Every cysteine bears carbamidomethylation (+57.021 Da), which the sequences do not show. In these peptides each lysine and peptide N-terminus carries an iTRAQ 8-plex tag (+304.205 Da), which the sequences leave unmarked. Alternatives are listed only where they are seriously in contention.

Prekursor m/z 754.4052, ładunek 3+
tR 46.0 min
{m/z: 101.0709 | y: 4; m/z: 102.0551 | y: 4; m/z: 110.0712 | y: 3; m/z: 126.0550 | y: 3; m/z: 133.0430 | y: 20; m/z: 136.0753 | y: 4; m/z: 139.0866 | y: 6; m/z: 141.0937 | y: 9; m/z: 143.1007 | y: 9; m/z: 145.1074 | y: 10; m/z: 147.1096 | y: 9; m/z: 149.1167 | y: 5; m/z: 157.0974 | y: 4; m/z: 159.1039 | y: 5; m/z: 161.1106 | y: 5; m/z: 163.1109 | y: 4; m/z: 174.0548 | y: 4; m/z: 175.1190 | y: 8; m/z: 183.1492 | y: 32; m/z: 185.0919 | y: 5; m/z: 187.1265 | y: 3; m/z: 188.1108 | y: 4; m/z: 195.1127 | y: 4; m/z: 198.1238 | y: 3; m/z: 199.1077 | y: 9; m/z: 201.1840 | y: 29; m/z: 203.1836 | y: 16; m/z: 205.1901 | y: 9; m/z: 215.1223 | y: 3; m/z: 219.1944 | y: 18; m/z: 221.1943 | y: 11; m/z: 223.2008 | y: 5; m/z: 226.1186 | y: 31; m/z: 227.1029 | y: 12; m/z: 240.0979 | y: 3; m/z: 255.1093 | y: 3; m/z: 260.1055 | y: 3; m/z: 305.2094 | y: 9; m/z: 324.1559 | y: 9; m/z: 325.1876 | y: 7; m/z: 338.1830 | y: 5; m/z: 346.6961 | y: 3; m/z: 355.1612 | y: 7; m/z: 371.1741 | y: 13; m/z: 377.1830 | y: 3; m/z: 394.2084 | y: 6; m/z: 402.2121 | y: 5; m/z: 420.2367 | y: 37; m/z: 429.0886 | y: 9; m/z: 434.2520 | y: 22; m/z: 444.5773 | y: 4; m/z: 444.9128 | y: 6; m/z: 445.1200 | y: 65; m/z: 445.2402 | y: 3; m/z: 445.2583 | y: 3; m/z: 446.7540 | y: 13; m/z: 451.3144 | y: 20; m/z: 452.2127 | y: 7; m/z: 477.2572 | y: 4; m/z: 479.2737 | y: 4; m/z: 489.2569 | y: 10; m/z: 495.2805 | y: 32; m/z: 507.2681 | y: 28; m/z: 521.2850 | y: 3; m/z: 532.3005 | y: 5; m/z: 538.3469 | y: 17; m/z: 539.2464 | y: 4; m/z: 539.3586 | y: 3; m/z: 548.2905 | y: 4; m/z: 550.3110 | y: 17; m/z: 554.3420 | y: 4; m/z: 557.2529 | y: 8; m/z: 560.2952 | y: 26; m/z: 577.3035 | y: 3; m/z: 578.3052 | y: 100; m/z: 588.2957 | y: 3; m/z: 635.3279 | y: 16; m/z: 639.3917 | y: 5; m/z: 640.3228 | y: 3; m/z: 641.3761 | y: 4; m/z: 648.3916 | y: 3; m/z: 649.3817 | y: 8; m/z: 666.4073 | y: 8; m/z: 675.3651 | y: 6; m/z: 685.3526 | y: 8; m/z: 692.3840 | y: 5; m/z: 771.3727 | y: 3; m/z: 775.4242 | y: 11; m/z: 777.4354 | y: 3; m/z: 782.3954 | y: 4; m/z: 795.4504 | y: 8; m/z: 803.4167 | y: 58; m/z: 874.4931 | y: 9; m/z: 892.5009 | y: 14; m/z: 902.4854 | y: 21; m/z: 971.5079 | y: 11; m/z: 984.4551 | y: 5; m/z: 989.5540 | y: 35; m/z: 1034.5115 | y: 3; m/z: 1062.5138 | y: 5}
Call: DSAPQVCPIPPEQSK, 0.99
PTMs: only the fixed ones; Formula: C84[13C]14H161N25[15N]2O31S; Calculated mass: 2260.1983 Da; Mass error: -2.0 ppm; Share of listed intensity explained: 58%; Backbone bonds with an ion: 13 of 14; Measured neutral mass: 2260.194 Da; Stretches of unproven order: P8-I9
Annotation: 451.3144 (y1) | 538.3469 (y2) | 666.4073 (y3) | 795.4504 (y4) | 892.5009 (y5) | 446.7540 (y5^2) | 989.5540 (y6) | 495.2805 (y6^2) | 420.2367 (b1) | 507.2681 (b2) | 578.3052 (b3) | 675.3651 (b4) | 803.4167 (b5) | 902.4854 (b6) | 1062.5138 (b7) | 648.3916 (y3-H2O) | 649.3817 (y3-NH3) | 777.4354 (y4-H2O) | 874.4931 (y5-H2O) | 489.2569 (b2-H2O) | 560.2952 (b3-H2O) | 479.2737 (a2) | 550.3110 (a3) | 775.4242 (a5) | 1034.5115 (a7) | 195.1127 (internal PP) | 198.1238 (internal PQ-CO) | 199.1077 (internal PE-CO) | 226.1186 (internal PQ) | 227.1029 (internal PE) | 260.1055 (internal VC) | 324.1559 (internal PPE) | 325.1876 (internal PQV) | 355.1612 (internal PEQ) | 371.1741 (internal CPI) | 452.2127 (internal PPEQ) | 539.2464 (internal PPEQS) | 101.0709 (Q immonium) | 102.0551 (E immonium) | 133.0430 (C(cam) immonium) | 305.2094 (intact tag) | 539.3586 (y2 M+1)

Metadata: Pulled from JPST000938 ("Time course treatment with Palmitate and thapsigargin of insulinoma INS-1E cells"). Sample: Rattus rattus. Recorded for this sample: material: INS-1E insulinoma cells; strain: INS-1E. Digestion enzyme: trypsin. How were the spectra acquired? On LTQ Orbitrap Velos, using HCD.